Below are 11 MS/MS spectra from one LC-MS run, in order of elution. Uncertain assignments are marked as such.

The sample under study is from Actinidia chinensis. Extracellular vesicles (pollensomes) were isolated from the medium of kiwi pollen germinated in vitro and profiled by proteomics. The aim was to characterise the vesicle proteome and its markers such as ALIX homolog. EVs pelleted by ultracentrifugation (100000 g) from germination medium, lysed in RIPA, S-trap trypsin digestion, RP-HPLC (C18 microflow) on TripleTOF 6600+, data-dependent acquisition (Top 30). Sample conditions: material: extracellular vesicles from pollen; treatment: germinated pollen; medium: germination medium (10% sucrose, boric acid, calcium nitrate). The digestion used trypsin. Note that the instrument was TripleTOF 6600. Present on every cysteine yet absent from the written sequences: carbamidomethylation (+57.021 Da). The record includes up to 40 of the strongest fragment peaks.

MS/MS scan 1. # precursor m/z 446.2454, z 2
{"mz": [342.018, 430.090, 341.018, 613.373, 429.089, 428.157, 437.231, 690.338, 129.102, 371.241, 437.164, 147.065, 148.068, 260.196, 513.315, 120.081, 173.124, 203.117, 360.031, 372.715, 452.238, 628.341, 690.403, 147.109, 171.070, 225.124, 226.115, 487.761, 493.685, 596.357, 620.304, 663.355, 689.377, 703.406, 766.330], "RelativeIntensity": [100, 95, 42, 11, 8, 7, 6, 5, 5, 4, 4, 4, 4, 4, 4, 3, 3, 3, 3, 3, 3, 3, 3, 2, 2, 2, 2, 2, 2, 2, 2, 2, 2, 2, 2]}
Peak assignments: -
Matches: no peptide assigned

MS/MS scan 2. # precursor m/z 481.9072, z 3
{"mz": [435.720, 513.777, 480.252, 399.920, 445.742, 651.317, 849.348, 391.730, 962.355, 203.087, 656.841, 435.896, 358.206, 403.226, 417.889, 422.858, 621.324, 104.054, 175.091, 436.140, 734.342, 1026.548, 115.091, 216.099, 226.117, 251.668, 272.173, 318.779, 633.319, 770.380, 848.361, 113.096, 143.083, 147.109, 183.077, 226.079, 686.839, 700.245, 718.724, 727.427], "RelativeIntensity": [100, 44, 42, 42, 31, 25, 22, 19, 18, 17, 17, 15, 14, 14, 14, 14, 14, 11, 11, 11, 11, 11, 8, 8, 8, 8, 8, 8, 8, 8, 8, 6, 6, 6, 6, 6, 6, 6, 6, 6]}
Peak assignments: y2 +PR = 272.173, y6 = 727.427, y9 +PAM = 1026.548, y9++ = 513.777, y11++ +SQ = 621.324, y12++ +A = 656.841, b2 +MA = 203.087, a2 = 175.091, imm. M = 104.054
Matches:
1) MASQPAMNNVKPR (uncertain, 60%)

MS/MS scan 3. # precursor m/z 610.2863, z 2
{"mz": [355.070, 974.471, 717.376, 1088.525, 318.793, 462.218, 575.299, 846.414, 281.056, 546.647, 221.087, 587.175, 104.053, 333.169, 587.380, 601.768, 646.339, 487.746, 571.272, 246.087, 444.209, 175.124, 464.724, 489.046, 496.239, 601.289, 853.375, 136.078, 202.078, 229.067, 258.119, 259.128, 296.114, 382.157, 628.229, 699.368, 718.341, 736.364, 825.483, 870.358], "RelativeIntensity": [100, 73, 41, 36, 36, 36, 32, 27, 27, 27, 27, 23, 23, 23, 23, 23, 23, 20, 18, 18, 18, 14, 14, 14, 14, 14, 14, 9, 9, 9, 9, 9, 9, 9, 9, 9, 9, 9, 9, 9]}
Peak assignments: -
Matches: no confident match

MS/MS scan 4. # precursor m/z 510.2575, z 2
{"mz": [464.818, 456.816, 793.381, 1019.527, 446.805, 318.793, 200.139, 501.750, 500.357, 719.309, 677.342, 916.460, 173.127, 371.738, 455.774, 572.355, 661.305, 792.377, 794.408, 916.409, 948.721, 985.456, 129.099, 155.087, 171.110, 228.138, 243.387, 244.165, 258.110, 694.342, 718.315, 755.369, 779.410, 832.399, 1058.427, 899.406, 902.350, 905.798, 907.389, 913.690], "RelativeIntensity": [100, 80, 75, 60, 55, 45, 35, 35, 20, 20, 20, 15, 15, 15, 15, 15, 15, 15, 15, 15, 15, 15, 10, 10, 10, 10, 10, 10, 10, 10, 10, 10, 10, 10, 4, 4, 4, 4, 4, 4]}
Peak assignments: -
Matches: not identified

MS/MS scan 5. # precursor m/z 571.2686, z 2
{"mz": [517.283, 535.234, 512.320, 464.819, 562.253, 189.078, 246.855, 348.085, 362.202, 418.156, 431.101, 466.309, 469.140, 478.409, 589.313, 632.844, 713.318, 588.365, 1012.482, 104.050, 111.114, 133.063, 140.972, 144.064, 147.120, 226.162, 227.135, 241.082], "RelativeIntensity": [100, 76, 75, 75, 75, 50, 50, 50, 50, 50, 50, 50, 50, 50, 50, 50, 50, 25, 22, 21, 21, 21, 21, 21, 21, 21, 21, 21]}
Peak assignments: -
Matches: no reliable match

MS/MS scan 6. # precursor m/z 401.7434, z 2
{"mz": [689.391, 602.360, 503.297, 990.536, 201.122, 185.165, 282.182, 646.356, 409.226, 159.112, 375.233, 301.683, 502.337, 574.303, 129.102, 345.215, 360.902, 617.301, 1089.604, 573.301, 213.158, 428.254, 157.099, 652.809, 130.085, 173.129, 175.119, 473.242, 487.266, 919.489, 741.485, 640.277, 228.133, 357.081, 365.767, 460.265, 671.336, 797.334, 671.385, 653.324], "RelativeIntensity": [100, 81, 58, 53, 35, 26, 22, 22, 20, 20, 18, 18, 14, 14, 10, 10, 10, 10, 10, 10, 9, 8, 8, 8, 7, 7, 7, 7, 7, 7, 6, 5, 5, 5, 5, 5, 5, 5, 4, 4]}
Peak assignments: y1 +R = 175.119, y3 +VT = 375.233, y4 +Q = 503.297, y5 +V = 602.360, y5++ = 301.683, y6 +S = 689.391, b2 +IS = 201.122, b4 +VQ = 428.254, y6-H2O = 671.385, b3-H2O = 282.182, a2 = 173.129, VQ internal = 228.133
Matches:
1) ISVQVTR (probable, 85%)
Modifications: none
Elemental formula: C34H63N11O11
Theoretical neutral mass: 801.4709 Da
Intensity explained: 53%
Residues whose order the peaks leave open: V5-T6

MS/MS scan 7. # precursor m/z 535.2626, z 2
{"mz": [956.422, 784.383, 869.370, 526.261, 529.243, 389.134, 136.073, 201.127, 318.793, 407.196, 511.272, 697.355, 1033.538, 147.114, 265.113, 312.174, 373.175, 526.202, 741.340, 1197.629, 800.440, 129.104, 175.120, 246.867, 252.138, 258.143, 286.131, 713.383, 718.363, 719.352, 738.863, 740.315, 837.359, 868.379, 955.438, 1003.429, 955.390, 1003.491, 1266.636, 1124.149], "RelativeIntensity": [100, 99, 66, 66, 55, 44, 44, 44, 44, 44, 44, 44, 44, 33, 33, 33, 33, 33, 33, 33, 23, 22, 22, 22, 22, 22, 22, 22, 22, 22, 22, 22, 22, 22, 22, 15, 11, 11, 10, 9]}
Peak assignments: y1 +R = 175.120, y2 +H = 312.174, y4 +QA = 511.272, y5 +W = 697.355, y6 +S = 784.383, b4 = 373.175, a3 = 258.143, prec-H2O++ = 526.261
Matches:
1) DGLSWQAHR (probable, 85%)
Modifications: none
Elemental formula: C46H68N16O14
Theoretical neutral mass: 1068.5101 Da
Intensity explained: 27%
Residues whose order the peaks leave open: D1-L3, Q6-A7

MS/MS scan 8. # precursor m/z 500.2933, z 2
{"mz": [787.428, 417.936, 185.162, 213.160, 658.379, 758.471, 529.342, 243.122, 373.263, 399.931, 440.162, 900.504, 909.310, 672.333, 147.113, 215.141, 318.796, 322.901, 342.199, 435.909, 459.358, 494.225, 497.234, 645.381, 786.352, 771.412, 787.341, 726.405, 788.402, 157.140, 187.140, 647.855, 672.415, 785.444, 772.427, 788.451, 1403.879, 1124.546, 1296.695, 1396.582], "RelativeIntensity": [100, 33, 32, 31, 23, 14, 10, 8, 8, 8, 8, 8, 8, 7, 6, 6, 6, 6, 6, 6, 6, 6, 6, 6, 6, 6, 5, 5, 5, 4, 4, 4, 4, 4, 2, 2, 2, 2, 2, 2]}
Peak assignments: y5 = 529.342, y6 +E = 658.379, y7 +E = 787.428, y8 +L = 900.504, b2 +VL = 213.160, b3 +E = 342.199, b7 = 726.405, a2 = 185.162
Matches:
1) VLEEGVVVR (favoured, 80%)

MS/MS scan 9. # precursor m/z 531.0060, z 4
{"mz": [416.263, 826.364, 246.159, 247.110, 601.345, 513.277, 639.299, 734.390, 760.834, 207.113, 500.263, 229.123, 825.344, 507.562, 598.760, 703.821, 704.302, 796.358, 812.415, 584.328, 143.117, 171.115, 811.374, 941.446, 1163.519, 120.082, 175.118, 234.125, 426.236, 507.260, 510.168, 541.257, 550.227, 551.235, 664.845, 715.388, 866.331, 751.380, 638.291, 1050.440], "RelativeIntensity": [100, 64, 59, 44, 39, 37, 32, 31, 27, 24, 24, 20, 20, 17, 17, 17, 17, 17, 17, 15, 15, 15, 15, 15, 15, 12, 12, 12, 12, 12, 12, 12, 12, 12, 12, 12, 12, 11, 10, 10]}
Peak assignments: -
Matches: no confident match

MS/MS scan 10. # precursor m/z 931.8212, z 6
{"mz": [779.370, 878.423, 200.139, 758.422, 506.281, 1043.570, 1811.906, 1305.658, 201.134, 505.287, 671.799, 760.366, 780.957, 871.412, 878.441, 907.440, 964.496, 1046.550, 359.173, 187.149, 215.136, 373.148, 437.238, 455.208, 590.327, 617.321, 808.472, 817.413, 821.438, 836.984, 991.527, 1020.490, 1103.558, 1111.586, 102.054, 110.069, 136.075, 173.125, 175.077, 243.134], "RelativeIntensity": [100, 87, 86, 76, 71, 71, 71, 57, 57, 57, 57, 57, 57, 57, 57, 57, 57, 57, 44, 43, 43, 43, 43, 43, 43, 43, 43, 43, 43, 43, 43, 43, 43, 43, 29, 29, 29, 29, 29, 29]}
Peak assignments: -
Matches: not identified

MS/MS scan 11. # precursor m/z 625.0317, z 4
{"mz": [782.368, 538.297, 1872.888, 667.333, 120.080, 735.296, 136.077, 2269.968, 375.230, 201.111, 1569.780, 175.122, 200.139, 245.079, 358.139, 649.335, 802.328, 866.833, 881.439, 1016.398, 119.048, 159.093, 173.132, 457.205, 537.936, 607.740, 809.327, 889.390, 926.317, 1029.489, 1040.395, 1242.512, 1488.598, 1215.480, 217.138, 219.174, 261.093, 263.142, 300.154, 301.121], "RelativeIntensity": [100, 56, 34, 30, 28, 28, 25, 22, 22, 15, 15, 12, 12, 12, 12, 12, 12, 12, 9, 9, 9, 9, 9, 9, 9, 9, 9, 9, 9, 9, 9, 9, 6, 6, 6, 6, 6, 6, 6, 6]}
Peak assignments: -
Matches: no peptide assigned